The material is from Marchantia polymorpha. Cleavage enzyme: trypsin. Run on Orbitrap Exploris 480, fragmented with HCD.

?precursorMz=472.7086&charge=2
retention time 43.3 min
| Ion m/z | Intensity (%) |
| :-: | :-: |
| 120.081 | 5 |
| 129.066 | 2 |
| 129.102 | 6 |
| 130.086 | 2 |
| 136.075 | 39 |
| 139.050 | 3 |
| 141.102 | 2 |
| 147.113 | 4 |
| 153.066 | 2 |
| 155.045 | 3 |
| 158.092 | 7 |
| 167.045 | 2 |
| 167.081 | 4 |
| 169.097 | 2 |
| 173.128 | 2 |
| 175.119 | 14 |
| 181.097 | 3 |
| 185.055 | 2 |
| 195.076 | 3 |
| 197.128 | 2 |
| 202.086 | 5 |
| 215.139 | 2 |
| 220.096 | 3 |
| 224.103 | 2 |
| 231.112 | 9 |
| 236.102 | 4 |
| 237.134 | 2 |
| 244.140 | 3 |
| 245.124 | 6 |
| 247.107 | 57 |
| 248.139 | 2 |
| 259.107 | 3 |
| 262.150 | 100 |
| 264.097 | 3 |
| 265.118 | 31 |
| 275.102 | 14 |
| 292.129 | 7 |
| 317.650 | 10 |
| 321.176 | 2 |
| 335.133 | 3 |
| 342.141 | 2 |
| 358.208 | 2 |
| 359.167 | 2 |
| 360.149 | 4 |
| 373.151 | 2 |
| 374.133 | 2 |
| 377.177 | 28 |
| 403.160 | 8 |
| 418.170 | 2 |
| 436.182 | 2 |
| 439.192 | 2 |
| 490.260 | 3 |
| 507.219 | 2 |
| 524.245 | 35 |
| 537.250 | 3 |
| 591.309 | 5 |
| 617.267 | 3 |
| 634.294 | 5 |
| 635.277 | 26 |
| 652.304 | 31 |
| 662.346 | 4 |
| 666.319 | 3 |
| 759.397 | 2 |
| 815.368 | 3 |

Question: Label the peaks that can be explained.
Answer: {"175.12": "y1+ +R", "262.15": "y2+ +S", "377.18": "y3+ +D", "524.25": "y4+ +F", "652.30": "y5+ +Q", "815.37": "y6+ +Y", "158.09": "y1-NH3+", "244.14": "y2-H2O+", "245.12": "y2-NH3+", "359.17": "y3-H2O+", "360.15": "y3-NH3+", "507.22": "y4-NH3+", "634.29": "y5-H2O+", "635.28": "y5-NH3+", "317.65": "y5-H2O++", "275.10": "b2-H2O+", "403.16": "b3-H2O+", "265.12": "a2+", "292.13": "int(YQ)", "120.08": "F immonium", "136.08": "Y immonium"}

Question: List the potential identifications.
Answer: EYQFDSR, 0.99

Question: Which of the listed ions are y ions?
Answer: y1, y2, y3, y4, y5 and y6.

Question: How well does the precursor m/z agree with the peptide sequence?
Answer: Calculation gives m/z 472.7091, hence an error of -1.0 ppm.

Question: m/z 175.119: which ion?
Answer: Ion y1+ is the peak at m/z 175.119: the last residue (R), charge 1+.